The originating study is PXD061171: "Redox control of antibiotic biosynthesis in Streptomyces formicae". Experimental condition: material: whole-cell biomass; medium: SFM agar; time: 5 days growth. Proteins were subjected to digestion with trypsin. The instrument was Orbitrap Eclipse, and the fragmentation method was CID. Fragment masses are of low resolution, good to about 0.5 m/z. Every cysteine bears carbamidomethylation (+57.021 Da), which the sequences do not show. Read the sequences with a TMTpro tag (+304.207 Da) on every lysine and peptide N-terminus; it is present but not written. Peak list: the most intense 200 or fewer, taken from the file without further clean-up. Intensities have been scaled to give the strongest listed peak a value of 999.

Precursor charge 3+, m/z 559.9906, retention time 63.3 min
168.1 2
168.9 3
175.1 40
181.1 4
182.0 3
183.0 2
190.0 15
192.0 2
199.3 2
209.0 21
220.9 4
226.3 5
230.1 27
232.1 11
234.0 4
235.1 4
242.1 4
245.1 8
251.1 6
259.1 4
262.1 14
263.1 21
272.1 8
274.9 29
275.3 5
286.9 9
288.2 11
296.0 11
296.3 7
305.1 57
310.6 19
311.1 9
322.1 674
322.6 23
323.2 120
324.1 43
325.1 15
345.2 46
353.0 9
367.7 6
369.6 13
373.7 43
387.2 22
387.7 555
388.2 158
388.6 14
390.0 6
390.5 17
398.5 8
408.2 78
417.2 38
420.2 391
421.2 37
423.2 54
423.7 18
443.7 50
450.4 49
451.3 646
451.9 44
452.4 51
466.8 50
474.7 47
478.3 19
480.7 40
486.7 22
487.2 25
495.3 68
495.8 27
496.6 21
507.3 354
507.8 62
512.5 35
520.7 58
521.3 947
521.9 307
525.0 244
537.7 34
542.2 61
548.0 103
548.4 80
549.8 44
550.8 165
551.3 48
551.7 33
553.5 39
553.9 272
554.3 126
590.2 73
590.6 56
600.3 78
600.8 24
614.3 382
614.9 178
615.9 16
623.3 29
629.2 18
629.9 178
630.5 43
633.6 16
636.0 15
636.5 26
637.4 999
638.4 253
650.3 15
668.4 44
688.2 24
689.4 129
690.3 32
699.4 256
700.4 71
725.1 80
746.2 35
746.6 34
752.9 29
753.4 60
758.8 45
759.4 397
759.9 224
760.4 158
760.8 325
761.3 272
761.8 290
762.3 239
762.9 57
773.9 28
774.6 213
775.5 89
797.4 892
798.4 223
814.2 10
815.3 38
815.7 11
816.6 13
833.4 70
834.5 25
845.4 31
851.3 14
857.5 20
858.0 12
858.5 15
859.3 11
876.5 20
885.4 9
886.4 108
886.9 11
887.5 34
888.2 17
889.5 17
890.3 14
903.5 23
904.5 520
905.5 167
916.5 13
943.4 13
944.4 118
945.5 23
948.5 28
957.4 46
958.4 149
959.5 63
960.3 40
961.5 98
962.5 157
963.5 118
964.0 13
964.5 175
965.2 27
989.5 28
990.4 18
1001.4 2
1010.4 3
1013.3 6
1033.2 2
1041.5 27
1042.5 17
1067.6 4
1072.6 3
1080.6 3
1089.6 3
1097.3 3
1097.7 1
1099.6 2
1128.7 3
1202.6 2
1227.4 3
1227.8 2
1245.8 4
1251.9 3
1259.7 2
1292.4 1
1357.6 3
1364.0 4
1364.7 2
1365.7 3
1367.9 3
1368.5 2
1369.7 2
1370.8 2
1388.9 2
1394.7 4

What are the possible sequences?
1) DGLVGSAHWK [99%]

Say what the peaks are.
| m/z | ion |
|---|---|
| 451.3 | y1 |
| 637.4 | y2 |
| 774.6 | y3 |
| 387.7 | y3++ |
| 466.8 | y5++ |
| 989.5 | y6 |
| 495.3 | y6++ |
| 629.9 | y9++ |
| 420.2 | b1 |
| 689.4 | b4 |
| 373.7 | b5++ |
| 833.4 | b6 |
| 417.2 | b6++ |
| 904.5 | b7 |
| 1041.5 | b8 |
| 521.3 | b8++ |
| 614.3 | b9++ |
| 886.4 | b7-H2O |
| 554.3 | prec-H2O+++ |
| 421.2 | b1 isotope |
| 638.4 | y2 isotope |
| 690.3 | b4 isotope |
| 775.5 | y3 isotope |
| 834.5 | b6 isotope |
| 905.5 | b7 isotope |
| 990.4 | y6 isotope |
| 1042.5 | b8 isotope |